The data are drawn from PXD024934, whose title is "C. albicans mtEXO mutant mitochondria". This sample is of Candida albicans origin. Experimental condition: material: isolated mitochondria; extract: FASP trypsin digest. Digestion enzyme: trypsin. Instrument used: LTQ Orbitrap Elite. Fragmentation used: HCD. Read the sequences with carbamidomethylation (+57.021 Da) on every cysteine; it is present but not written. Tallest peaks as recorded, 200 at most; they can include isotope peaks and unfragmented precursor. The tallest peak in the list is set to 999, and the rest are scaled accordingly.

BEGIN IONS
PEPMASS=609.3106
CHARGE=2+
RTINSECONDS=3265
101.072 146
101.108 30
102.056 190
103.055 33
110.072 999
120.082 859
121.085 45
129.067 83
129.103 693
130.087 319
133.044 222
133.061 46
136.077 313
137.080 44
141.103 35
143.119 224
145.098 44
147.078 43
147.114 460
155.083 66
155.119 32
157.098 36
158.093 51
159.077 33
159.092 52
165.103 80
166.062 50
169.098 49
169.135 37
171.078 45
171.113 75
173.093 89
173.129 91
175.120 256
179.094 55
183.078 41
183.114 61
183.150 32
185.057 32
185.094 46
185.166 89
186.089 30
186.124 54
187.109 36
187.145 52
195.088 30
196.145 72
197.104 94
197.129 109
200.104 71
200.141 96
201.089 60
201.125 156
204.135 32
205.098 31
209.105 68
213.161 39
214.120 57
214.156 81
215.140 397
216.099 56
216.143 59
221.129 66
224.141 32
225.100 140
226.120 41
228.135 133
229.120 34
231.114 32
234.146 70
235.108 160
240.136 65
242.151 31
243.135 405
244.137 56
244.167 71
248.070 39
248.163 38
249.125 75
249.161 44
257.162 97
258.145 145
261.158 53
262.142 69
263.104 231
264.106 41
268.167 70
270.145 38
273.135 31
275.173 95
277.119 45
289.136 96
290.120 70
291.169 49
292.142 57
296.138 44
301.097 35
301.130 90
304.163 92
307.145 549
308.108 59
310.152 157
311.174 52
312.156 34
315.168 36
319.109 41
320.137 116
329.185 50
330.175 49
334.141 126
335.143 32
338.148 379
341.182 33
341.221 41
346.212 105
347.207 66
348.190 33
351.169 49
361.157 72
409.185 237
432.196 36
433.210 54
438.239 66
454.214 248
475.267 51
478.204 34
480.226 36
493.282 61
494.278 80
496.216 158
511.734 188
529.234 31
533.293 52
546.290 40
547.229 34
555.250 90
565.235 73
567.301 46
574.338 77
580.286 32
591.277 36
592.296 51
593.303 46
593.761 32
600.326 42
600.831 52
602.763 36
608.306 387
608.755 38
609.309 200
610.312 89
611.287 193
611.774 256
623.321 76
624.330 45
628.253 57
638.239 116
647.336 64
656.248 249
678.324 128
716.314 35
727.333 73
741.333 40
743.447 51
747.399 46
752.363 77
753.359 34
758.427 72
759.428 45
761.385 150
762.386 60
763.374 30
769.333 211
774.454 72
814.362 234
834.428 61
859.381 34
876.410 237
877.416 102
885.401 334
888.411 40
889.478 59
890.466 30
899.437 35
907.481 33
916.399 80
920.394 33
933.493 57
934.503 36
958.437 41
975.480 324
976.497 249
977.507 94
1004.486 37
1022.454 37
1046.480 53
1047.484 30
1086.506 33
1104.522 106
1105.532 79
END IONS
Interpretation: IEVDNTLEER (highly likely, 90%)
Modified residues: none; Molecular formula: C50H84N14O21; Monoisotopic mass: 1216.5935 Da; Precursor mass error: +10.8 ppm; Explained intensity: 15%; Cleavages seen: 9 of 9; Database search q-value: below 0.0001; Species: Candida albicans; Measured neutral mass: 1216.607 Da; Order taken from the database: none
Matched peaks: y1 +R 175.120; y2 +E 304.163; y3 +E 433.210; y4 +L 546.290; y5 +T 647.336; y6 +N 761.385; y7 +D 876.410; y8 +V 975.480; y9 +E 1104.522; b2 +IE 243.135; y1-NH3 158.093; y5-H2O(2+) 315.168; y7-NH3 859.381; y9-H2O 1086.506; a2 215.140; p(2+) 609.309; imm E 102.056; a2 iso1 216.143; b2 iso1 244.137; y6 iso1 762.386; y7 iso1 877.416; y9 iso1 1105.532
Apparently also in the isolation window: QLSDSIVQTAR [z=2] - b2 242.151; b3 329.185; y3 347.207; y4 475.267; y7 774.454; y8 889.478